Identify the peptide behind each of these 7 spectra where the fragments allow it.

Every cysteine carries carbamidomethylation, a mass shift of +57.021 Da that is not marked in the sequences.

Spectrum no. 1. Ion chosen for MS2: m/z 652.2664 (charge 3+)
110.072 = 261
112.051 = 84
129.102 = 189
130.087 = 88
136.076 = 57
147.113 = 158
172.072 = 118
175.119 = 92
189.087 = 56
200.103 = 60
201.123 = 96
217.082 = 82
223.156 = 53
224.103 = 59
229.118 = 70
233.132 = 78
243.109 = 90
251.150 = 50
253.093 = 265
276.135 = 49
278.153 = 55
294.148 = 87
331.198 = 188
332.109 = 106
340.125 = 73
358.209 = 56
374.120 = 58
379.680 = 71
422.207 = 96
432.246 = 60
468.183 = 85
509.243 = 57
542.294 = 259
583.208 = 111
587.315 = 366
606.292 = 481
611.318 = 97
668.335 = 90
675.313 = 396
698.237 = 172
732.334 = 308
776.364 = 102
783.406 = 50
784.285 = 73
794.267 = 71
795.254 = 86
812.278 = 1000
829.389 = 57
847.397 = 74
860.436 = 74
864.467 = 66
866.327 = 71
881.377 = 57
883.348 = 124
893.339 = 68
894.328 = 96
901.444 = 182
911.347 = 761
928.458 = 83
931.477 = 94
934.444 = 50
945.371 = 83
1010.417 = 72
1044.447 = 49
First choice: DHSQDDNVVATS(+79.97)PSGAM(+15.99)K
Confidence: fairly confident, 95%
Measured neutral mass: 1953.777 Da | Order not shown by the fragments: D1-H2, A10-S12, G15-A16
Fragment ions: Imm-H at 110.072 | y1-H2O at 129.102 | y1-NH3 at 130.087 | y1 at 147.113 | b2 at 253.093 | y2-H2O at 276.135 | y2 at 294.148 | b3 at 340.125 | y4-CH4SO at 358.209 | y4 at 422.207 | b4 at 468.183 | y5 at 509.243 | y6-CH4SO at 542.294 | b5 at 583.208 | y6 at 606.292 | y7-H3PO4 at 675.313 | b6 at 698.237 | y8-H3PO4 at 776.364 | a7 at 784.285 | b7-H2O at 794.267 | b7-NH3 at 795.254 | b7 at 812.278 | y9-H3PO4 at 847.397 | y9-CH4SO at 881.377 | a8 at 883.348 | b8-H2O at 893.339 | b8-NH3 at 894.328 | b8 at 911.347 | y9 at 945.371 | b9 at 1010.417 | y10 at 1044.447

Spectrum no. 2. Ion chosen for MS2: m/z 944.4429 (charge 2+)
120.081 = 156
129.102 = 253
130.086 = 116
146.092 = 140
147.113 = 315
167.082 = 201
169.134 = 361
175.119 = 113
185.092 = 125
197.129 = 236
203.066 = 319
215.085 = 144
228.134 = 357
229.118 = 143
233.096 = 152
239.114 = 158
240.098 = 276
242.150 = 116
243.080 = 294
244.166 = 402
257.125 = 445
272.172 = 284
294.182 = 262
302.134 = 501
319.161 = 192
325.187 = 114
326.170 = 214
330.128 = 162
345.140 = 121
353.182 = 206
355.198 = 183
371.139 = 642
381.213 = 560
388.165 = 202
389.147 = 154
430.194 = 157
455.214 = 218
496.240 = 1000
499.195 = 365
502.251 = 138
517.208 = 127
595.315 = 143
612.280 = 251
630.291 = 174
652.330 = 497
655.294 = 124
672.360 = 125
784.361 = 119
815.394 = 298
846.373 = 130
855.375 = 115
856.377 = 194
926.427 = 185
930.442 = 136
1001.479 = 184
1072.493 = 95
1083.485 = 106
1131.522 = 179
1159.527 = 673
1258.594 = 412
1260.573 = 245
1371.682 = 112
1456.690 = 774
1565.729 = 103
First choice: EMQQLVSEQYGVN(+0.98)SFK
Confidence: confident, 99%
Measured neutral mass: 1886.871 Da | Order not shown by the fragments: E1-Q3, E8-Q9, G11-V12
Fragment ions: Imm-F at 120.081 | y1-H2O at 129.102 | y1-NH3 at 130.086 | y1 at 147.113 | int(N(+0.98)S) at 203.066 | a2 at 233.096 | int(QL) at 242.150 | b2-H2O at 243.080 | int(QQ) at 257.125 | y2 at 294.182 | int(VN(+0.98)S) at 302.134 | int(SEQ) at 345.140 | b3-H2O at 371.139 | y3 at 381.213 | int(MQQ) at 388.165 | b3 at 389.147 | y4 at 496.240 | b4-H2O at 499.195 | b4 at 517.208 | b5-H2O at 612.280 | b5 at 630.291 | y6 at 652.330 | y7 at 815.394 | y8-NH3 at 926.427 | y9 at 1072.493 | y10 at 1159.527 | y11 at 1258.594 | y12 at 1371.682

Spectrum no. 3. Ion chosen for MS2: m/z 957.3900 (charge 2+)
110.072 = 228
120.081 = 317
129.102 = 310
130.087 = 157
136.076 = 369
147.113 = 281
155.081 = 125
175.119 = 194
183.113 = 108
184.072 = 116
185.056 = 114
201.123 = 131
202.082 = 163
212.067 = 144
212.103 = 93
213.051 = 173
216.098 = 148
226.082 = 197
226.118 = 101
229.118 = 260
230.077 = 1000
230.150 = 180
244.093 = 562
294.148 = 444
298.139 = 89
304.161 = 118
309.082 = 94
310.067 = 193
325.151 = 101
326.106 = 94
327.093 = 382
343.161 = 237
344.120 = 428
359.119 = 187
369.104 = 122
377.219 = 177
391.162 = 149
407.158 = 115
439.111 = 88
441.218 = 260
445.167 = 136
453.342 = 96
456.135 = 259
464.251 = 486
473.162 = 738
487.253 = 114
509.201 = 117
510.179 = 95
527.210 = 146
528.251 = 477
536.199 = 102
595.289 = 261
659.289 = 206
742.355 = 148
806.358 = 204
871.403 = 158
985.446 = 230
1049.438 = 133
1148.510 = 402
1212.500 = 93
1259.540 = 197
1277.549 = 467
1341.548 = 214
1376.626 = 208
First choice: NDNEVEYNEFMSFM(+15.99)K as its M+1 isotope
Confidence: confident, 99%
Measured neutral mass: 1912.765 Da (M+1 peak) | Order not shown by the fragments: N1-D2, N8-E9
Fragment ions: Imm-F at 120.081 | y1-H2O at 129.102 | y1-NH3 at 130.087 | Imm-Y at 136.076 | y1 at 147.113 | int(EV-CO) at 201.123 | a2 at 202.082 | b2-H2O at 212.067 | b2-NH3 at 213.051 | int(NE-CO) at 216.098 | int(NE-H2O) at 226.082 | int(EV) at 229.118 | b2 at 230.077 | y2-CH4SO at 230.150 | int(NE) at 244.093 | y2 at 294.148 | int(NEV-H2O) at 325.151 | b3-H2O at 326.106 | b3-NH3 at 327.093 | int(NEV) at 343.161 | b3 at 344.120 | int(DNE) at 359.119 | y3-CH4SO at 377.219 | int(NEF) at 391.162 | int(EYN) at 407.158 | y3 at 441.218 | a4 at 445.167 | b4-NH3 at 456.135 | y4-CH4SO at 464.251 | b4 at 473.162 | y4 at 528.251 | int(EYNE) at 536.199 | y5-CH4SO at 595.289 | y5 at 659.289 | y6-CH4SO at 742.355 | y6 at 806.358 | y7-CH4SO at 871.403 | y8-CH4SO at 985.446 | y8 at 1049.438 | y9-CH4SO at 1148.510 | y9 at 1212.500 | y10-CH4SO at 1277.549 | y10 at 1341.548 | y11-CH4SO at 1376.626

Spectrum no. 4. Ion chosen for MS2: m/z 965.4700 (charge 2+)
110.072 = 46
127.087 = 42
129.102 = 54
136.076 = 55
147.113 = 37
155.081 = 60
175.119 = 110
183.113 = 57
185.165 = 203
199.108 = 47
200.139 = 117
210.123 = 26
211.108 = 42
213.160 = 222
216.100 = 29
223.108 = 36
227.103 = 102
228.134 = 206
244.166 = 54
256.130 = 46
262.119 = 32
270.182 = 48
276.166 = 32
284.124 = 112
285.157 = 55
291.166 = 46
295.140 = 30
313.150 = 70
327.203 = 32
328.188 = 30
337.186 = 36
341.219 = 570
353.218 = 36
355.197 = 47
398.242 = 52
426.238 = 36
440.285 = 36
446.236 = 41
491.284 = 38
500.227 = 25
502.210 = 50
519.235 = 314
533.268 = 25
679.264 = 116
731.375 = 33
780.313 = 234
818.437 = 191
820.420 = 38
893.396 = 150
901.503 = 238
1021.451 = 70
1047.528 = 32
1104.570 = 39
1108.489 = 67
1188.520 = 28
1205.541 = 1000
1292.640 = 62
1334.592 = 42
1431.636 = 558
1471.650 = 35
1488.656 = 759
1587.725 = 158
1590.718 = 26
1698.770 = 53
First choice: unknown
Measured neutral mass: 1928.925 Da

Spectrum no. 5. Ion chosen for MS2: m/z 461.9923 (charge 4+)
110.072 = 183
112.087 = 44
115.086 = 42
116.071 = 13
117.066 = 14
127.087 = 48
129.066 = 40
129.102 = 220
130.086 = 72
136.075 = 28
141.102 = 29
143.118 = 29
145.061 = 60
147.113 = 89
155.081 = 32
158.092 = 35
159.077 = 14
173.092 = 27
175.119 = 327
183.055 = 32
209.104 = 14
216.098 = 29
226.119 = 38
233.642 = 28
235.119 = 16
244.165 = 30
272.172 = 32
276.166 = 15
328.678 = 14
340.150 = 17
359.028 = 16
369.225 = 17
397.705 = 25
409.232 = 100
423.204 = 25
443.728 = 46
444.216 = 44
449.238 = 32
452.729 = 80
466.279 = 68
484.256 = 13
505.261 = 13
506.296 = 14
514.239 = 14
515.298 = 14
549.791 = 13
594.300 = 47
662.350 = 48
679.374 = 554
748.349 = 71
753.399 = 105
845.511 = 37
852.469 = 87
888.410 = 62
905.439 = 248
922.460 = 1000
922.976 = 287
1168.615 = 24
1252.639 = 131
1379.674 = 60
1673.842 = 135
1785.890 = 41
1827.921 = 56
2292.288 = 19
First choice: GPARPN(+0.98)ERNTERPPPR
Confidence: leaning, 65%
Next best: GPARPNERN(+0.98)TERPPPR - doubtful, 30%
Too few site-determining ions to place the modification firmly.
Protein's organism: Spodoptera frugiperda | Measured neutral mass: 1843.940 Da
Fragment ions, taking the likeliest candidate: Imm-R-NH3 at 112.087 | a2 at 127.087 | b2 at 155.081 | y1-NH3 at 158.092 | y1 at 175.119 | b3 at 226.119 | y4²⁺ at 233.642 | y2 at 272.172 | y3 at 369.225 | y4 at 466.279 | b6 at 594.300 | y7 at 852.469 | parent²⁺ at 922.976 | b12 at 1379.674 | y14-NH3 at 1673.842

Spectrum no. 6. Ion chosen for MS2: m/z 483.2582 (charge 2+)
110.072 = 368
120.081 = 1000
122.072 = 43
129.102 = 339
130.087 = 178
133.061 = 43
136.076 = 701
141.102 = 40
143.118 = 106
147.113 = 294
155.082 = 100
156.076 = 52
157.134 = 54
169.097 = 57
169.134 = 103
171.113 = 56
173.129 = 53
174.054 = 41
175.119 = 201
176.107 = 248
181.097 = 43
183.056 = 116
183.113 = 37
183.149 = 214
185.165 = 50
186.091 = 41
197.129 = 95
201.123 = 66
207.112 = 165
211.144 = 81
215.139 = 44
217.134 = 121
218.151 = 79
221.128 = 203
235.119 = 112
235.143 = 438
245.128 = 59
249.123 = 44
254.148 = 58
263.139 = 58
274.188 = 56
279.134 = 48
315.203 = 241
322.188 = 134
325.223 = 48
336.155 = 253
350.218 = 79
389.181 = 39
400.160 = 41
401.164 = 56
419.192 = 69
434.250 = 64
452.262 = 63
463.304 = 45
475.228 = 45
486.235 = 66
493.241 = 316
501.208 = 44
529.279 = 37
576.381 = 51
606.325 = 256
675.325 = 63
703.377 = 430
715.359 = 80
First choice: YVPLGW(+31.99)AK
Confidence: fairly confident, 90%
Measured neutral mass: 964.502 Da | Order not shown by the fragments: Y1-V2, G5-W6
Fragment ions: y1-H2O at 129.102 | y1-NH3 at 130.087 | Imm-Y at 136.076 | y1 at 147.113 | y2-NH3 at 201.123 | y2 at 218.151 | a2 at 235.143 | b2-H2O at 245.128 | b2 at 263.139 | int(LGW(+31.99)) at 389.181 | y3-NH3 at 419.192 | y4-H2O at 475.228 | int(PLGW(+31.99)) at 486.235 | y4 at 493.241 | y5 at 606.325 | y6 at 703.377

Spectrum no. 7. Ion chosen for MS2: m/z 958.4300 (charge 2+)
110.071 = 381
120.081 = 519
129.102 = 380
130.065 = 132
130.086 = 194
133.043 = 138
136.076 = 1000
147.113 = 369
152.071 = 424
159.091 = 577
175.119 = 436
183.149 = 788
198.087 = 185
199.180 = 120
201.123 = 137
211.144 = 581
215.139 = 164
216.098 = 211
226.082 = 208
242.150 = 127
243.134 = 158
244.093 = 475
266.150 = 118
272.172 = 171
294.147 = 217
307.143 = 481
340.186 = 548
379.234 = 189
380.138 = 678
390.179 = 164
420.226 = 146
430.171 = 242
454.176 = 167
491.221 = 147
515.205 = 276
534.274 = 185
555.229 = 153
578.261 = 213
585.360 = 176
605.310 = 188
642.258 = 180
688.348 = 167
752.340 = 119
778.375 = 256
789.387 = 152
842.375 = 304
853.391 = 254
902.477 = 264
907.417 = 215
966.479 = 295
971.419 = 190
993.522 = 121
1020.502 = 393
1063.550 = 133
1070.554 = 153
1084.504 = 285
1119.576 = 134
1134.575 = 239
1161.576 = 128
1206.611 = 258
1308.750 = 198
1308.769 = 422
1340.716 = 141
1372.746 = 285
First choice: QDWSQSVLESLSTCM(+15.99)K as its M+1 isotope
Confidence: fairly confident, 95%
Measured neutral mass: 1914.845 Da (M+1 peak) | Order not shown by the fragments: Q1-D2, S4-V7, S10-L11
Fragment ions: y1-H2O at 129.102 | y1-NH3 at 130.086 | Imm-C(cam) at 133.043 | y1 at 147.113 | Imm-W at 159.091 | a2 at 216.098 | b2-H2O at 226.082 | b2 at 244.093 | y2 at 294.147 | y3-CH4SO at 390.179 | b3 at 430.171 | y3 at 454.176 | y4 at 555.229 | y5-CH4SO at 578.261 | y5 at 642.258 | y7-CH4SO at 778.375 | y7 at 842.375 | y8-CH4SO at 907.417 | y8 at 971.419 | y9-CH4SO at 1020.502 | y9 at 1084.504 | y10-CH4SO at 1119.576 | y11-CH4SO at 1206.611

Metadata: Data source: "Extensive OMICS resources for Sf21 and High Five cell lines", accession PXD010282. Species in the dataset: Spodoptera frugiperda and Trichoplusia ni. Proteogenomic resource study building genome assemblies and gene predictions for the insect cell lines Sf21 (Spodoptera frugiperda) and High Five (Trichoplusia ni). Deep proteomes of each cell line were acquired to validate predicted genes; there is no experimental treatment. For digestion, trypsin was used. Fragments with a clear isotope pattern were recalculated as singly charged ions.